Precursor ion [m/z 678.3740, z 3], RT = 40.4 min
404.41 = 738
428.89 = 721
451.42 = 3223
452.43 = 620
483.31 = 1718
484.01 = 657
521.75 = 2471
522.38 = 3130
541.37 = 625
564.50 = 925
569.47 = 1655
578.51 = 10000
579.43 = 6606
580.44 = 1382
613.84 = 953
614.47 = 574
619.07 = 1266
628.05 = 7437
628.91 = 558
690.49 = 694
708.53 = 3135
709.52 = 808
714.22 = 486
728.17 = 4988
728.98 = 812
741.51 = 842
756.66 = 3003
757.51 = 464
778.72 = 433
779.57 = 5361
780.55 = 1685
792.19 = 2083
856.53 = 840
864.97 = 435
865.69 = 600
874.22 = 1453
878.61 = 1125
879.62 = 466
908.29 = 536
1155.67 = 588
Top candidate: (itraq8)-VHAEN(deam)GELVAEGAK(itraq8) [almost certain, 98%]
Modified residues: an iTRAQ 8-plex tag on the N-terminus, deamidation on N5 and an iTRAQ 8-plex tag on K14
Elemental formula: C74[13C]14H145N23[15N]2O29
Precursor mass error: -2.4 ppm
Intensity explained: 86%
Bond coverage: 11 of 13
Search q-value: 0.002
Source protein: Dihydropyrimidinase-related protein 5 (Dpysl5, Q9JHU0)
Protein positions: 190-203
Peaks accounted for:
b1: 404.41
b5^2: 428.89
y1: 451.42
y1 13C: 452.43
b7^2: 521.75
y2: 522.38
b2: 541.37
b8-18^2: 569.47
b8^2: 578.51
y3: 579.43
y3 13C: 580.44
b9-18^2: 619.07
b9^2: 628.05
y4-18: 690.49
y4: 708.53
y4 13C: 709.52
b11^2: 728.17
b4: 741.51
b12^2: 756.66
y5: 779.57
y5 13C: 780.55
b13^2: 792.19
b5: 856.53
y6: 878.61
y6 13C: 879.62
b8: 1155.67

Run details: Biological source: Rattus rattus. Conditions of this sample: material: INS-1E insulinoma cells; strain: INS-1E. The proteins underwent trypsin digestion. Data were collected with CID fragmentation on LTQ Orbitrap Velos. Fragment tolerance: 0.5 m/z.